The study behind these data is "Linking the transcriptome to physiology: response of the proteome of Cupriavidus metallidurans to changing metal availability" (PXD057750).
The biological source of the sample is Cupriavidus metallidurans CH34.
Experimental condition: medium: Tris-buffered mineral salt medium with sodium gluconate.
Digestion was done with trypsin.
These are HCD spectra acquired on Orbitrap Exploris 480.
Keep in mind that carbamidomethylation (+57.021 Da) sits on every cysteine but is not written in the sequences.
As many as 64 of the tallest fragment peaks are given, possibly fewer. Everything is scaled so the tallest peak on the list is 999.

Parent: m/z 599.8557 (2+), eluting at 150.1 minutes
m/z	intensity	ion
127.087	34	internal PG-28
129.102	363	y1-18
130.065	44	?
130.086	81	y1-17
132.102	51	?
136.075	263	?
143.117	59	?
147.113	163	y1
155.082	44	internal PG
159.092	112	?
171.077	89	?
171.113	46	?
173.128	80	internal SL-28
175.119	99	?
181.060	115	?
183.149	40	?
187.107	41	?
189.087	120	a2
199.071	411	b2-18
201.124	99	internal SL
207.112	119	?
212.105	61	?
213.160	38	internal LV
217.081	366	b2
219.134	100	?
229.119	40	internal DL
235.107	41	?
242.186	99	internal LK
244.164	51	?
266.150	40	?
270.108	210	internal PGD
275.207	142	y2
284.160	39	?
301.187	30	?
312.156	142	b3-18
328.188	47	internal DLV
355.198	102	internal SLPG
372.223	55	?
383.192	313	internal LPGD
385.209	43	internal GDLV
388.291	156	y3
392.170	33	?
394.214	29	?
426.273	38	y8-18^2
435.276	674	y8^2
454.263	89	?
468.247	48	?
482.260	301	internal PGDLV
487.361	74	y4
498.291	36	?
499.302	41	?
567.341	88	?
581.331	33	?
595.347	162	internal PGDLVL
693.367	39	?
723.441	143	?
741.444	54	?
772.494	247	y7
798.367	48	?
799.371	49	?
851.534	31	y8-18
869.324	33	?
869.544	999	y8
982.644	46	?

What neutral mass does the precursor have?
Applying (m/z − 1.00728) × 2 yields 1197.697 Da.

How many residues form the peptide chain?
11 amino acid residues.

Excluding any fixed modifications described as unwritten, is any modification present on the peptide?
No, there is none to report.

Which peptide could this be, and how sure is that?
1) ESLPGDLVLKK (almost certain, 99%)